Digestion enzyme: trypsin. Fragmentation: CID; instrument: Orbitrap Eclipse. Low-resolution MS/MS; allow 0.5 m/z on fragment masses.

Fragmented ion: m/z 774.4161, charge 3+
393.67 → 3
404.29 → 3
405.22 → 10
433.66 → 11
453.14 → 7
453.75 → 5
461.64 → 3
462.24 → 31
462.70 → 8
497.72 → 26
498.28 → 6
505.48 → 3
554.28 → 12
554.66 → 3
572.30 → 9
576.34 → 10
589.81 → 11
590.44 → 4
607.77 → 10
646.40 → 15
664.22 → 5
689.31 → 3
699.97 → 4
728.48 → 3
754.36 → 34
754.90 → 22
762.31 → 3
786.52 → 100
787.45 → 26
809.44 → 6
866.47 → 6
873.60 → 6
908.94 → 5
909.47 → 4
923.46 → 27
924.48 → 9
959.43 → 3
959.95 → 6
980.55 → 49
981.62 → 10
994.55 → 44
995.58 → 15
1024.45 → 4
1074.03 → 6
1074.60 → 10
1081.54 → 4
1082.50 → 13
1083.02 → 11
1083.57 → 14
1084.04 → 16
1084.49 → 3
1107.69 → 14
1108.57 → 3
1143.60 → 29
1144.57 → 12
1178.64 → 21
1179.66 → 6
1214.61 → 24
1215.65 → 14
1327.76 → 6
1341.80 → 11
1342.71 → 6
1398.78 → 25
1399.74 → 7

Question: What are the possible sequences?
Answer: [TMTpro]-VNQYGGAIAYGHPLASSGVR
Reliability: 0.99

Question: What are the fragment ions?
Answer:
y8(2+)	393.67
b1	404.29
y9(2+) or b6(2+)	462.24
y11(2+)	572.30
y6	576.34
b9(2+)	589.81
y12(2+)	607.77
b3	646.40
y7	689.31
y15(2+)	728.48
y8	786.52
y8 13C	787.45
b4	809.44
b5	866.47
b14(2+)	873.60
b15(2+)	908.94
b6 or y9	923.46
y19(2+)	959.43
y10	980.55
y10 13C	981.62
b7	994.55
b7 13C	995.58
b19(2+)	1074.03
b8	1107.69
b8 13C	1108.57
y11	1143.60
y11 13C	1144.57
b9	1178.64
b9 13C	1179.66
y12	1214.61
y12 13C	1215.65
y13	1327.76
b10	1341.80
b10 13C	1342.71
y14 or b11	1398.78

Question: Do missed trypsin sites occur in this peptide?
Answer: Count: 0.

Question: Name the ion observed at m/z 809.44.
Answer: That peak, m/z 809.44, is b4: the first 4 residues (VNQY), charge 1+.

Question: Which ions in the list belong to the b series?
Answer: b1, b3, b4, b5, b7, b8, b9, b10, b14, b15 and b19.

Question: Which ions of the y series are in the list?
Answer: y6, y7, y8, y10, y11, y12, y13, y15 and y19.